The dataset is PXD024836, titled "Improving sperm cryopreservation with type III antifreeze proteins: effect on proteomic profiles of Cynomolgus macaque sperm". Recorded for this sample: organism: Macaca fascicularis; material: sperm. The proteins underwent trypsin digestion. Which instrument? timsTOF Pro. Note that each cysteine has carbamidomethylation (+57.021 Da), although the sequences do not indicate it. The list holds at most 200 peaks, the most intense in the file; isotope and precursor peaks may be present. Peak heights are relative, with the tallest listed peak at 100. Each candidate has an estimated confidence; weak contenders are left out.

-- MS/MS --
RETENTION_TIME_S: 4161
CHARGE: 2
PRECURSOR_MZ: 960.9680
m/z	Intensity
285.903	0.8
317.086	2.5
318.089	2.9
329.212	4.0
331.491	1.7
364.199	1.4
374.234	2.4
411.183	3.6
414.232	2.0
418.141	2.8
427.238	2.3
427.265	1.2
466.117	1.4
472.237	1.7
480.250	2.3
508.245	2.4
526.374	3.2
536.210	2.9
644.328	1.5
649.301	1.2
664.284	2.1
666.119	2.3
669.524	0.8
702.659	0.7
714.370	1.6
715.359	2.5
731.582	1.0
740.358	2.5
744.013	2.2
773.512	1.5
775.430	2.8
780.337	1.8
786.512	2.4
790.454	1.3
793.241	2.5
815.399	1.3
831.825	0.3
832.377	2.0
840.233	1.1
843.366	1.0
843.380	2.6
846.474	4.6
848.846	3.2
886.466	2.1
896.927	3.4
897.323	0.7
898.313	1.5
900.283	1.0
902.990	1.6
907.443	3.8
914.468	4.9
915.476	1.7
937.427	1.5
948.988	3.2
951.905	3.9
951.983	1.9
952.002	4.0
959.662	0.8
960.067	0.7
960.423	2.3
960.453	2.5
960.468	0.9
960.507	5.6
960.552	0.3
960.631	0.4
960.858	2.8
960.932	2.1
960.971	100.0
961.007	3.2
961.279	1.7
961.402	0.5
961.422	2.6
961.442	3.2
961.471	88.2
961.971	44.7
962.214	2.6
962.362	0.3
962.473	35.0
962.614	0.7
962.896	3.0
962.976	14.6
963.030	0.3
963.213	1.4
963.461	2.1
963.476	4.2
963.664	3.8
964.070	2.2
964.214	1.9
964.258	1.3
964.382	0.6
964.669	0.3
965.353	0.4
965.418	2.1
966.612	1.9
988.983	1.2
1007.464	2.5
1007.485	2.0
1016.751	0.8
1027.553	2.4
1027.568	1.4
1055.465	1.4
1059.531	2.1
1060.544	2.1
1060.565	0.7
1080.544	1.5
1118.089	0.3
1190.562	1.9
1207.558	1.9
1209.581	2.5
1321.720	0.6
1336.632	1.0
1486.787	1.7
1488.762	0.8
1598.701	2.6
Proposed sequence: KIDDIETVINMLCNSR (confident)
Mods: only the fixed ones
Calculated mass: 1919.9445 Da
Mass error: -12.0 ppm
Matched intensity: 26%
Bond coverage: 9 of 15
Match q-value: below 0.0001
Measured neutral mass: 1919.921 Da
Stretches of unproven order: I2-D4, L12-R16
Peak identities: 329.212 (a3); 472.237 (b4); 649.301 (y5); 714.370 (b6); 780.337 (y6); 815.399 (b7); 896.927 (y15++); 914.468 (b8); 915.476 (b8 M+1); 951.983 (precursor-H2O++); 960.971 (precursor++); 1007.485 (y8); 1027.568 (b9); 1190.562 (y10-NH3); 1336.632 (y11)